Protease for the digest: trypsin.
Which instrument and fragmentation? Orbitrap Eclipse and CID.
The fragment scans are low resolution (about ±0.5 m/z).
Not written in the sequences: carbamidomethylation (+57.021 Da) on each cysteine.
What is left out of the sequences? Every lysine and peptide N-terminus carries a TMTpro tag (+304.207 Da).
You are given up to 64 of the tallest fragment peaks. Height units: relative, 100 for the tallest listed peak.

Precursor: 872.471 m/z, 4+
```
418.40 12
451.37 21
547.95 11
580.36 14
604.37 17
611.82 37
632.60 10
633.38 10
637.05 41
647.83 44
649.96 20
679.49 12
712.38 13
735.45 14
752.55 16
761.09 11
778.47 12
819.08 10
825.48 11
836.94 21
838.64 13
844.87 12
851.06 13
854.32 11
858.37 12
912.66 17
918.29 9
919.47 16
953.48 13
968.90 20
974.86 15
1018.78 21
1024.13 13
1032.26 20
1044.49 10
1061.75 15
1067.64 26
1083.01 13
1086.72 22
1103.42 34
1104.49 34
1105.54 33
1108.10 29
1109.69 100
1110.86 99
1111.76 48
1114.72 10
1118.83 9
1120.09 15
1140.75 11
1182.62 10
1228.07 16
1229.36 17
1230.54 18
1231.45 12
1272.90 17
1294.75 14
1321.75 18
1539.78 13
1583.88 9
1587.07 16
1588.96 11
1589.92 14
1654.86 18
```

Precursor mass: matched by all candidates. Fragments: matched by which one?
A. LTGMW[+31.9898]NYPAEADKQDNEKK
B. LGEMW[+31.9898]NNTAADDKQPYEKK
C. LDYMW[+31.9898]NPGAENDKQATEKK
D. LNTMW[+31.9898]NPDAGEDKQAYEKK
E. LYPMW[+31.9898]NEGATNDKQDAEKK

B

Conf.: strong, 85%
Peak annotations:
  418.40 b_1
  451.37 y_1
  604.37 b_3
  637.05 y_5 2+
  735.45 b_4
  819.08 b_12-H2O 2+
  918.29 y_15 3+
  953.48 b_5
  974.86 y_8 2+
  1032.26 y_9 2+
  1067.64 b_6
  1103.42 y_11 2+
  1108.10 b_14 2+
  1229.36 b_16-H2O 2+
  1272.90 y_5
  1539.78 b_11
  1654.86 b_12